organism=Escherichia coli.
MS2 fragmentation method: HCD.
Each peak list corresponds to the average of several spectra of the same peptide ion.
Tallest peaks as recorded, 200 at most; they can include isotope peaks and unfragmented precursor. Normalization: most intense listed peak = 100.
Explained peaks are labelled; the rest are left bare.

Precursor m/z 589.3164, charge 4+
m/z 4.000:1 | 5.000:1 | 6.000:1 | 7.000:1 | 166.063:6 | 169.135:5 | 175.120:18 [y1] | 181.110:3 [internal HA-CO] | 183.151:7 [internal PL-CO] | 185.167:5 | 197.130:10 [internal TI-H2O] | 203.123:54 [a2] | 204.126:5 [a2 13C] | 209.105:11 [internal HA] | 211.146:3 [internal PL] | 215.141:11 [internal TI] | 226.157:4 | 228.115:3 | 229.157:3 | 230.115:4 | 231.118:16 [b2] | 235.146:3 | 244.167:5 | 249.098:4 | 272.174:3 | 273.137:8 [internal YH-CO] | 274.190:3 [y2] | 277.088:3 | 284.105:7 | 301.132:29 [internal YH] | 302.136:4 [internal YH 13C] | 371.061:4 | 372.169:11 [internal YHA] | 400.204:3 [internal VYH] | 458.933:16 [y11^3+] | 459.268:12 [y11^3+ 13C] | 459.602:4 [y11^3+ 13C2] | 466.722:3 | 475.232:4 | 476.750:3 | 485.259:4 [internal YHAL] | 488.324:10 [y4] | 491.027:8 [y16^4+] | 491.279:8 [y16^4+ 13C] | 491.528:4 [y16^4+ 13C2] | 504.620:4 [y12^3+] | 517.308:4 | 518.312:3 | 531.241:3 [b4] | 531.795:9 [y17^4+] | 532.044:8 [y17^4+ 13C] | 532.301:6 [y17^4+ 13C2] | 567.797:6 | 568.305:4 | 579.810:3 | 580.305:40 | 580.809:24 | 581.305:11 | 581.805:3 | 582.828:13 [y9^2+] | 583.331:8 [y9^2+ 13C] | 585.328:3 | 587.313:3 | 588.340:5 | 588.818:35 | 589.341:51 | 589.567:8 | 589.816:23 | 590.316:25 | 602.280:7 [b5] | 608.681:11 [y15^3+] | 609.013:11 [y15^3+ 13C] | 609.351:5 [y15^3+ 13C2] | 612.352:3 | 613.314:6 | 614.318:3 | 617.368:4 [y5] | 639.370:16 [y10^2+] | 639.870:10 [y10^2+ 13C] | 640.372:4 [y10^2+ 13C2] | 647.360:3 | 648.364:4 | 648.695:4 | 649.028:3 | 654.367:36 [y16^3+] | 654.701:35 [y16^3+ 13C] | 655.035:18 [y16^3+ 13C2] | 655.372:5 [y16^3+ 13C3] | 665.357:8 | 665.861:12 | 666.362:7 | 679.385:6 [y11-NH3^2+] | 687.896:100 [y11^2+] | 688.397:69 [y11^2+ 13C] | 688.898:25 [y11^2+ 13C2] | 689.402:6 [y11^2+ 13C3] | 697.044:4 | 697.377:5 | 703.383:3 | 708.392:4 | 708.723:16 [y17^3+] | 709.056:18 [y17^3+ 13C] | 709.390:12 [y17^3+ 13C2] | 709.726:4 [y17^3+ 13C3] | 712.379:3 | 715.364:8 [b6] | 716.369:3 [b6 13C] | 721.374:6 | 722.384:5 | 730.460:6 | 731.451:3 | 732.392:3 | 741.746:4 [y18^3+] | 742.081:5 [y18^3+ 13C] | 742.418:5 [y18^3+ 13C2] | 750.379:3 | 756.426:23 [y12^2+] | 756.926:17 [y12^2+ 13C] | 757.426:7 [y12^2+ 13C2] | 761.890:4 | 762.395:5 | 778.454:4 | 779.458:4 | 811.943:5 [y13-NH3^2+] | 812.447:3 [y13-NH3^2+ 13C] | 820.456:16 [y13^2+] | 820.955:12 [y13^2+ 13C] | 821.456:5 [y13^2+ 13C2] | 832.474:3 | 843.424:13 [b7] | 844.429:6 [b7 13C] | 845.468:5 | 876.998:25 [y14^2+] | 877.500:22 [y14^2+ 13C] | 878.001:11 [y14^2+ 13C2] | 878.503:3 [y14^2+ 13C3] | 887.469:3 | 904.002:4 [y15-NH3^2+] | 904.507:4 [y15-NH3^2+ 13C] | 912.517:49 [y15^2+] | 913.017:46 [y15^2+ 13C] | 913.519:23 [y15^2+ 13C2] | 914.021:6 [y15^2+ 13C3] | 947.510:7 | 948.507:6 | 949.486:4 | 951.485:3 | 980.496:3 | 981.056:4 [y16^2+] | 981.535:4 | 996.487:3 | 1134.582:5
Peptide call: MVYHALQHPLYRDIETIVR, probability 0.99
Formula: C107H168N30O28S | Theoretical neutral mass: 2353.2365 Da | Intensity explained: 69% | Cleavages seen: 14 of 18 | Order taken from the database: Y11-I14, T16-I17